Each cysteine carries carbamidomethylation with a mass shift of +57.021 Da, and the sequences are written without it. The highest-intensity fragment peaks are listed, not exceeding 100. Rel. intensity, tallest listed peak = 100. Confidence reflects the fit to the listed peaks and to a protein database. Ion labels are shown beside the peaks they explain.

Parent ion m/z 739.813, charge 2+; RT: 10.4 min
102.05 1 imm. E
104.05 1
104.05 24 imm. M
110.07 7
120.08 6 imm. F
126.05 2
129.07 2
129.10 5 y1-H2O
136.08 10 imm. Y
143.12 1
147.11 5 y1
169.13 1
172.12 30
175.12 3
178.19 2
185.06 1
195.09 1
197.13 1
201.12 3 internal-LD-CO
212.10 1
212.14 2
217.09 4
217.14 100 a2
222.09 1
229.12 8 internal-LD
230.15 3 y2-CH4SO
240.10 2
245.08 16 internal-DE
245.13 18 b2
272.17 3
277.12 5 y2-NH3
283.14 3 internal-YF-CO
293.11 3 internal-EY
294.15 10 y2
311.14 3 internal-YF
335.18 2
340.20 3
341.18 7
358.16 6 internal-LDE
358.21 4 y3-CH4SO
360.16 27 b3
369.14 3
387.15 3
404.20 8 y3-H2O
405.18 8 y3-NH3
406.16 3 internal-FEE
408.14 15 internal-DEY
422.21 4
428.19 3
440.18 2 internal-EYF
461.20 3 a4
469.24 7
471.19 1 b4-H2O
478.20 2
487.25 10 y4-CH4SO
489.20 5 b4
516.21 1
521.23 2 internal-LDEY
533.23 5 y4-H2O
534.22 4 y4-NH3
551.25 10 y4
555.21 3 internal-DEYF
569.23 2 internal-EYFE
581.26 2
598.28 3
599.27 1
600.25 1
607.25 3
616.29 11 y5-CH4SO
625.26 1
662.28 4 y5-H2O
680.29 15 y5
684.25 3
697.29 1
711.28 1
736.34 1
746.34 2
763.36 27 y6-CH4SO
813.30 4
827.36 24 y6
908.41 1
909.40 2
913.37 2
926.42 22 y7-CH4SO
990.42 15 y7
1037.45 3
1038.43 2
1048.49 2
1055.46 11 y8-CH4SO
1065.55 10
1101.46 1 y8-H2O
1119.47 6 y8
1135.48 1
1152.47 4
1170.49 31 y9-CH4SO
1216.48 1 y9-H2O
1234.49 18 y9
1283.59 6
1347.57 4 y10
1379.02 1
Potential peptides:
* MLDEYFEEQM[Oxidation]K	near certain, 99%
Molecular formula: C64H95N13O23S2 | Calculated monoisotopic mass: 1477.6105 Da | Bond coverage: 9 of 10 | Order not shown by the fragments: E8-Q9

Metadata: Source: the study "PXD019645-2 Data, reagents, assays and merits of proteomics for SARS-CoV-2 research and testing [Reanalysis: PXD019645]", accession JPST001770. The protease here was trypsin. Data were collected on Orbitrap Fusion Lumos.